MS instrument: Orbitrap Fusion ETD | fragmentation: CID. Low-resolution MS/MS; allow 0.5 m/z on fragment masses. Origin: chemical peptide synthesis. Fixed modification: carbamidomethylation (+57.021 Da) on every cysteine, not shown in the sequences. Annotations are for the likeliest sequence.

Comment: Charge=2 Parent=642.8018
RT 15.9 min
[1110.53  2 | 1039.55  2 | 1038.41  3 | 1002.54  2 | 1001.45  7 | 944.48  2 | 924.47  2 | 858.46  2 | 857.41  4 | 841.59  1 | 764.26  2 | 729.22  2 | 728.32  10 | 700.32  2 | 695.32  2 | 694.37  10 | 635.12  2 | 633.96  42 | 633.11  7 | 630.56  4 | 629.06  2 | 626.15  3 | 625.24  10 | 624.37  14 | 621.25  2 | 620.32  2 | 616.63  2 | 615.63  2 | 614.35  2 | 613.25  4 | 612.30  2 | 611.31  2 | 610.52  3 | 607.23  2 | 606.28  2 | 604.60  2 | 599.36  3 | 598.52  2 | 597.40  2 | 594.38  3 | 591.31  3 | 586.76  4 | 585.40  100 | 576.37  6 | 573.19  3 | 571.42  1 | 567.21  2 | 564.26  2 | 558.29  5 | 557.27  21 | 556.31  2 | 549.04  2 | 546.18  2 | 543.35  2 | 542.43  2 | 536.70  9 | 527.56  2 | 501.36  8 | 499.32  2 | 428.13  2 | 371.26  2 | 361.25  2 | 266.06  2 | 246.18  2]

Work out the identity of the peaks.
361.25 [y3] | 557.27 [y5] | 694.37 [y6] | 857.41 [y7] | 944.48 [y8] | 1001.45 [y9] | 501.36 [y9^2+] | 536.70 [y10^2+] | 585.40 [y11^2+] | 428.13 [b5] | 591.31 [b6] | 728.32 [b7] | 924.47 [b9] | 1110.53 [b11] | 266.06 [b3-18] | 573.19 [b6-18] | 700.32 [a7] | 633.96 [precursor-18^2+] | 558.29 [y5 13C] | 695.32 [y6 13C] | 729.22 [b7 13C] | 858.46 [y7 13C] | 1002.54 [y9 13C]

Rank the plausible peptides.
{"DPAGSYHPVGER": "almost certain"}

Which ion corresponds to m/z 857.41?
The ion at m/z 857.41 is y7, corresponding to the last 7 residues (YHPVGER), charge 1+.

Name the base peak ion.
Peak m/z 585.40 -> y11^2+: the last 11 residues (PAGSYHPVGER), charge 2+.